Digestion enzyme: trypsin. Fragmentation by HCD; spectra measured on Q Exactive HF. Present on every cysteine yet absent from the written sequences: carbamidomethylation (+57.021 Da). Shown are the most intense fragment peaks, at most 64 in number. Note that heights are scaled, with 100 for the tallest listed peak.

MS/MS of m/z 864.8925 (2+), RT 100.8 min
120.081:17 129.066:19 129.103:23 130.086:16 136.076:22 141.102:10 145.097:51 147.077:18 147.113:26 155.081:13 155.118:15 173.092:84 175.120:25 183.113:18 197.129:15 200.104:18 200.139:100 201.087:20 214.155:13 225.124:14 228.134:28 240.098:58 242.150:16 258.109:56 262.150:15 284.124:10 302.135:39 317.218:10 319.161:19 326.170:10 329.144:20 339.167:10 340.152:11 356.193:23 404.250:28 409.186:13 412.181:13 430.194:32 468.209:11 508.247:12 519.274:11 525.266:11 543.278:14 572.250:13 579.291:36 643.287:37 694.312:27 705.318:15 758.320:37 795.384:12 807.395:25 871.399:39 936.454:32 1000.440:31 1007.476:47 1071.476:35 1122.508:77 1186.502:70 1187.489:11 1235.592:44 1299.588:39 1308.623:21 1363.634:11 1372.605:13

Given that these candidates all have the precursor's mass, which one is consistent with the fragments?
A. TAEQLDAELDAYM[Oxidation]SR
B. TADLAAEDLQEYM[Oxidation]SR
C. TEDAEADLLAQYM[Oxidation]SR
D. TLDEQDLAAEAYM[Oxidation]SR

The answer is A.

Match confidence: very high, 99%
Peak identities:
Y immonium 136.076
a2+ 145.097
b2-H2O+ 155.081
b2+ 173.092
y1+ 175.120
y2+ 262.150
b3-H2O+ 284.124
b3+ 302.135
int. AEQ 329.144
y3+ 409.186
b4-H2O+ 412.181
b4+ 430.194
b5-H2O+ 525.266
b5+ 543.278
y4+ 572.250
y5-CH4SO+ 579.291
y5+ 643.287
y6-CH4SO+ 694.312
y12-H2O++ 705.318
y6+ 758.320
y7-CH4SO+ 807.395
y7+ 871.399
y8+ 1000.440
y9-CH4SO+ 1007.476
y9+ 1071.476
y10-CH4SO+ 1122.508
y10+ 1186.502
y11-CH4SO+ 1235.592
y11+ 1299.588
Probably mixed in: NIQAEEM[Oxidation]VEFDSGIK (2+, m/z 863.41): y1+ 147.113, b2+ 228.134, y3+ 317.218, b3+ 356.193, y4+ 404.250, y5+ 519.274, y7+ 795.384